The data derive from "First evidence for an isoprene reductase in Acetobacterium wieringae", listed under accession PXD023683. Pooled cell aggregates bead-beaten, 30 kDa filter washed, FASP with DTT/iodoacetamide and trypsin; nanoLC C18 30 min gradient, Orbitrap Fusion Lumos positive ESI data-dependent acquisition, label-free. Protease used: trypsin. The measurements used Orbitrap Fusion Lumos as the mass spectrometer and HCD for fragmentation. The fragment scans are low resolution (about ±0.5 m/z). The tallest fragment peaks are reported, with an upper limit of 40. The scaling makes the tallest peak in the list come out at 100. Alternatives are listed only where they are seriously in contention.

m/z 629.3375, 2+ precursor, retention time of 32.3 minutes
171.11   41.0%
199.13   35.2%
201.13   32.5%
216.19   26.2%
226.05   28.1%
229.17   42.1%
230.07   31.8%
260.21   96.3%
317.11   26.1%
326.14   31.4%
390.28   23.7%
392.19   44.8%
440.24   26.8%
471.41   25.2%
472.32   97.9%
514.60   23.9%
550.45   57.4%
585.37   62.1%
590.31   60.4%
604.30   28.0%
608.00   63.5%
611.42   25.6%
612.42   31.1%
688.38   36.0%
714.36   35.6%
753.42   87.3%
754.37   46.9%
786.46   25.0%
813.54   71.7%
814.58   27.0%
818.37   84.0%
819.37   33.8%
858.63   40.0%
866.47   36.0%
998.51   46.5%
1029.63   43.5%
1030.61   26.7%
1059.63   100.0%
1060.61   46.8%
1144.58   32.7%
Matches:
1. [+43.0058]-DASKVEIPDIK [0.85]
Modifications: carbamylation on the N-terminus | Elemental formula: C54H92N14O20 | Intensity explained: 32% | Observed mass: 1256.660 Da
Identified fragments:
y2: 260.21
b3: 317.11
y8^2: 471.41
y4: 472.32
y10^2: 550.45
y5: 585.37
y6: 714.36
b7: 786.46
y7: 813.54
y7 iso1: 814.58
b9: 998.51